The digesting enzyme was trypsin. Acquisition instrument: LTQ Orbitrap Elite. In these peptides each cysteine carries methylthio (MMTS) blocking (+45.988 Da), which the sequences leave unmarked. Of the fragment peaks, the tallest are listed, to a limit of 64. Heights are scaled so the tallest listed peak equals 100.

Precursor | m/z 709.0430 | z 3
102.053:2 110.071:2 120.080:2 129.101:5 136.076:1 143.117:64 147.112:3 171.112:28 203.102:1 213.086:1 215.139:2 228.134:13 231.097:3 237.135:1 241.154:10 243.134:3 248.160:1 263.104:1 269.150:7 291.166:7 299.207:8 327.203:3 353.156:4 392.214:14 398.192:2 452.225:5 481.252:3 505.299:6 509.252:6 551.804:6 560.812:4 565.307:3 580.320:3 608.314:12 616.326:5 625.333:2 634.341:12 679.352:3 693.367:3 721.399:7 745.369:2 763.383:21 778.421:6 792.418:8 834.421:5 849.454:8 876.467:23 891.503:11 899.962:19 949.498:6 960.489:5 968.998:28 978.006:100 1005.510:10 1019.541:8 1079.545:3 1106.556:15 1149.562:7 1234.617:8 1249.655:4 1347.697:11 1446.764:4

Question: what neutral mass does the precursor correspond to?
The expression (m/z − 1.00728) × 3 evaluates to 2124.107 Da.

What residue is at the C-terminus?
That is lysine (K).

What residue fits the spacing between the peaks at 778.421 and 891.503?
The spacing comes out at 113.082. That corresponds to leucine or isoleucine (L/I), residue mass 113.084.

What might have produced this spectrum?
AVGVTNHVLQTELEEITGSK
Certainty: 99%

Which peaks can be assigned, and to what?
imm H = 110.071, y1-H2O = 129.101, a2 = 143.117, y1 = 147.112, b2 = 171.112, internal-TE-CO = 203.102, internal-TE-H2O = 213.086, internal-IT = 215.139, b3 = 228.134, internal-TE = 231.097, internal-HV = 237.135, internal-EL = 243.134, y3 = 291.166, a4 = 299.207, b4 = 327.203, internal-TNH = 353.156, y4 = 392.214, internal-VTNH = 452.225, y5 = 505.299, b11-H2O²⁺ = 551.804, b11²⁺ = 560.812, y6-H2O = 616.326, b12²⁺ = 625.333, y6 = 634.341, b7 = 679.352, y7-H2O = 745.369, y7 = 763.383, b8 = 778.421, y14²⁺ = 792.418, y8 = 876.467, b9 = 891.503, y16²⁺ = 899.962, y17²⁺ = 949.498, y18-H2O²⁺ = 968.998, y18²⁺ = 978.006, y9 = 1005.510, y10 = 1106.556, y11 = 1234.617, b12 = 1249.655, y12 = 1347.697, y13 = 1446.764

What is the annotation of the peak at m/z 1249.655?
The signal at m/z 1249.655 corresponds to b12, namely the first 12 residues (AVGVTNHVLQTE), charge 1+.

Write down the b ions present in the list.
b2, b3, b4, b7, b8, b9, b11 and b12.

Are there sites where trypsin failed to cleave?
Zero.